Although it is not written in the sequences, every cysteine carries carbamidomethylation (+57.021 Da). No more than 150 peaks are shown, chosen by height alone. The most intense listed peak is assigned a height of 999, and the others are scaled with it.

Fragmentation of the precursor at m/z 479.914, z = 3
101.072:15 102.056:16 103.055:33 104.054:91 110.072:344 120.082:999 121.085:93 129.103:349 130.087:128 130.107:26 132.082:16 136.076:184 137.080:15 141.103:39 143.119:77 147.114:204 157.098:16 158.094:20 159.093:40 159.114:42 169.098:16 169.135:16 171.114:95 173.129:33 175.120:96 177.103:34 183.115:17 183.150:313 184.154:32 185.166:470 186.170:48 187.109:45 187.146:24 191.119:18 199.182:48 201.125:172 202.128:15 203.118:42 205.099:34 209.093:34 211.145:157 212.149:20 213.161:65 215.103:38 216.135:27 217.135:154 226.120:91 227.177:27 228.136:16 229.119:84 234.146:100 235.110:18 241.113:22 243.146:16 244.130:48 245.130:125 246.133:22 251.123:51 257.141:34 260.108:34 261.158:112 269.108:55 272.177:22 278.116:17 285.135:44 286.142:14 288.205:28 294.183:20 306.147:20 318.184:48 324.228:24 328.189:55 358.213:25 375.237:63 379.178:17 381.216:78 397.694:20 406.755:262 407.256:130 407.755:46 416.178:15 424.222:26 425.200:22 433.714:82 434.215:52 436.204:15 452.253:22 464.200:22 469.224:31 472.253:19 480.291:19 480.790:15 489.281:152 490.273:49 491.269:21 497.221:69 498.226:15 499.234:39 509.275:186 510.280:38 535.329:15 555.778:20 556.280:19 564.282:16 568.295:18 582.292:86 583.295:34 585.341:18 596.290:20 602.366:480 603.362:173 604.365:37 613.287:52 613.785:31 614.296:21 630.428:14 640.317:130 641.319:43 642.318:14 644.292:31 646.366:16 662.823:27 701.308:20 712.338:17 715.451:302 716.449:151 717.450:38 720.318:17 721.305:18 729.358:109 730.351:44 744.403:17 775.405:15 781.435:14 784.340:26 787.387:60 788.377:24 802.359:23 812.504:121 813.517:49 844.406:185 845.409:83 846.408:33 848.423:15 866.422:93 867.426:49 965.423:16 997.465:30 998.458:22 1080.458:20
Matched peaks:
ion	m/z
y1	147.11
y2	261.16
y3	424.22
y5	582.29
y6	729.36
y7	866.42
y7^2+	433.71
y8	997.47
y8^2+	499.23
y9^2+	555.78
y10^2+	613.29
y11^2+	662.82
b2	213.16
b3	328.19
y1-H2O	129.10
y1-NH3	130.09
y2-H2O	243.15
y2-NH3	244.13
y5-H2O	564.28
y6-NH3	712.34
y7-NH3^2+	425.20
a2	185.17
int. FGT	306.15
int. MHF	416.18
int. DLMH	497.22
M immonium	104.05
H immonium	110.07
F immonium	120.08
Y immonium	136.08
F immonium isotope	121.09
y1-H2O isotope	130.11
Y immonium isotope	137.08
a2 isotope	186.17
y7^2+ isotope	434.22
int. DLMH isotope	498.23
y9^2+ isotope	556.28
y5 isotope	583.30
y10^2+ isotope	613.79
y7 isotope	867.43
ID: LVDLMHFGTYNK (prob. 99%)
Chemical formula: C66H100N16O18S; Share of listed intensity explained: 40%; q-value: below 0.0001; Organism: Candida albicans; Measured neutral mass: 1436.720 Da; Residues the ladder does not order: G8-T9
Probable co-eluting peptide: FPILNSLR (2+, m/z 480.29): y1 175.12, b2 245.13, y2 288.21, b3 358.21, y3 375.24, y4 489.28, b5 585.34, y5 602.37, y6 715.45, y7 812.50

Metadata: Species sampled: Candida albicans. Isolated mitochondria; filter-aided sample preparation with trypsin digestion on 30 kDa spin filters; LC-MS/MS on an LTQ Orbitrap Elite. Conditions of this sample: material: isolated mitochondria; extract: FASP trypsin digest. The sample was digested using trypsin. Spectra were acquired by HCD fragmentation; the instrument was LTQ Orbitrap Elite.